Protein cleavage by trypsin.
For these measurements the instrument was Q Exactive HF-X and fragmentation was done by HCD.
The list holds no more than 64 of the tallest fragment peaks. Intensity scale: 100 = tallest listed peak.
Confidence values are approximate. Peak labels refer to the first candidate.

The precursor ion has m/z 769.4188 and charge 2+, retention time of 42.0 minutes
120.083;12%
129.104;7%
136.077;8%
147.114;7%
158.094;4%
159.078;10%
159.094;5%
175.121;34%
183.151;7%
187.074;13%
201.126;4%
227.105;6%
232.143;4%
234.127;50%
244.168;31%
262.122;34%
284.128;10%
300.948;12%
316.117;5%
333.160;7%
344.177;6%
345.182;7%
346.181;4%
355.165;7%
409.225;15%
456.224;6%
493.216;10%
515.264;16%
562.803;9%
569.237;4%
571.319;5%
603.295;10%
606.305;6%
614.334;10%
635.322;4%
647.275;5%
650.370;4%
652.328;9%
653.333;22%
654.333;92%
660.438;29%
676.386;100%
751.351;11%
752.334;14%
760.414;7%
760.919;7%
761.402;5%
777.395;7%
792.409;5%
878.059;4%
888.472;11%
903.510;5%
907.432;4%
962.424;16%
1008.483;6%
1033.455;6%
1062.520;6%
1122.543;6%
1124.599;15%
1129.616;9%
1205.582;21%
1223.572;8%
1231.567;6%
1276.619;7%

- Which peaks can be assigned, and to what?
  175.121	y1
409.225	y3
635.322	y5
888.472	y8
571.319	y10 2+
676.386	y12 2+
187.074	b2
284.128	b3
650.370	b6
903.510	b9
1129.616	b11
158.094	y1-NH3
1124.599	y10-NH3
562.803	y10-NH3 2+
159.078	a2
760.414	precursor-H2O 2+
120.083	imm F
760.919	precursor-H2O 2+ iso1

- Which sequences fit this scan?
  GEPIPRPGVPESFR [0.99]

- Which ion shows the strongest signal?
  The ion observed at m/z 676.386 is y12 2+. It represents the last 12 residues (PIPRPGVPESFR), charge 2+.

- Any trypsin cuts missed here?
  Missed sites: 0.

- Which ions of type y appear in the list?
  y1, y3, y5, y8, y10 and y12.

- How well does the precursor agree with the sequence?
  The expected m/z is 769.4097, making the error +11.8 ppm.